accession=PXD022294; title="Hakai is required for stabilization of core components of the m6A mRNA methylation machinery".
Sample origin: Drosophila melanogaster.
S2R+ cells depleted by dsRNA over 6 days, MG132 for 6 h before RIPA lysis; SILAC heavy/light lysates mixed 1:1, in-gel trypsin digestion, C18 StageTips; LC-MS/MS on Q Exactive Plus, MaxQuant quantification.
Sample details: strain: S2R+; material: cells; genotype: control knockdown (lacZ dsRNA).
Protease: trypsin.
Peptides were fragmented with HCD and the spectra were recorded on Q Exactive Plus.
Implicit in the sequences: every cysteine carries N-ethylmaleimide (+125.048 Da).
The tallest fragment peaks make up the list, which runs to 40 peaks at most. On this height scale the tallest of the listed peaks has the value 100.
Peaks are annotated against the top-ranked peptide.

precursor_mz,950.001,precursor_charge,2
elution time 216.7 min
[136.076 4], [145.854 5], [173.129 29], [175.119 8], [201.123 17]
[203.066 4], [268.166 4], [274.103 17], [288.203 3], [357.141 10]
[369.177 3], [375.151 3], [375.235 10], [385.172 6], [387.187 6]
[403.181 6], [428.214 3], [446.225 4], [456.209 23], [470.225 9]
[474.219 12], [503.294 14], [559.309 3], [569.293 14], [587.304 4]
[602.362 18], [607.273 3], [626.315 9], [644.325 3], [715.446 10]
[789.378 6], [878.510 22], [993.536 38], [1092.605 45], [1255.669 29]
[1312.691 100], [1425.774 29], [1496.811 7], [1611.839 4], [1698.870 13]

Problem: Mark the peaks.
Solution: 175.119 = y1 | 288.203 = y2 | 375.235 = y3 | 503.294 = y4 | 602.362 = y5 | 715.446 = y6 | 878.510 = y7 | 993.536 = y8 | 1092.605 = y9 | 1255.669 = y10 | 1312.691 = y11 | 1425.774 = y12 | 1496.811 = y13 | 1611.839 = y14 | 1698.870 = y15 | 201.123 = b2 | 403.181 = b4 | 474.219 = b5 | 587.304 = b6 | 644.325 = b7 | 385.172 = b4-H2O | 456.209 = b5-H2O | 569.293 = b6-H2O | 626.315 = b7-H2O | 789.378 = b8-H2O | 173.129 = a2 | 446.225 = a5 | 559.309 = a6 | 203.066 = int SD | 274.103 = int SDA | 387.187 = int SDAL | 136.076 = Imm-Y

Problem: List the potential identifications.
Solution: TVSDALGYVDYIVQSLR - 99%

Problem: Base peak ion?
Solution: The m/z 1312.691 peak is y11, meaning the last 11 residues (GYVDYIVQSLR), charge 1+.